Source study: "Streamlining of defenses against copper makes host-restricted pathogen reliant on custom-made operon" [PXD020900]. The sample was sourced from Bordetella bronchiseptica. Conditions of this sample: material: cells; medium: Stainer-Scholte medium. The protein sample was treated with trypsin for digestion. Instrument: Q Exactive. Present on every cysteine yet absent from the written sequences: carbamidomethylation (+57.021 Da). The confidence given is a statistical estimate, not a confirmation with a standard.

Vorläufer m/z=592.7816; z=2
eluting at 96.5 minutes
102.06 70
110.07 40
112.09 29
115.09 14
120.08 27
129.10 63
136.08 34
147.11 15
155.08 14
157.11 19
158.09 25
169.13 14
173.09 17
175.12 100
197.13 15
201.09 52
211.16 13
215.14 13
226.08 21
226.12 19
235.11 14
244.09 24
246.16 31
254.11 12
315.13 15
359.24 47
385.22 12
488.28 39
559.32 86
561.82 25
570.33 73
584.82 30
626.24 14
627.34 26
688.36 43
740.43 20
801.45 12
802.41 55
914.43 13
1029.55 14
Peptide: (-17.03)-QAAENEAELAR (99%)
Chemical formula: C48H77N15O20; Precursor error: +1.4 ppm; Bonds covered: 8 of 10; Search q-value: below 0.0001; From protein: Octaprenyl-diphosphate synthase (ispB, A0ABR4R8G1); Position in protein: 284-294; Order not fixed by the main ion series: Q1-A3
Peak labels:
102.06 Imm-E
112.09 Imm-R-NH3
155.08 a2
157.11 y1-H2O
158.09 y1-NH3
173.09 int. AE-CO
175.12 y1
201.09 int. AE
226.08 int. EN-H2O
226.12 a3
244.09 int. EN
246.16 y2
254.11 b3
315.13 int. AEN
359.24 y3
488.28 y4
559.32 y5
626.24 b6
688.36 y6
802.41 y7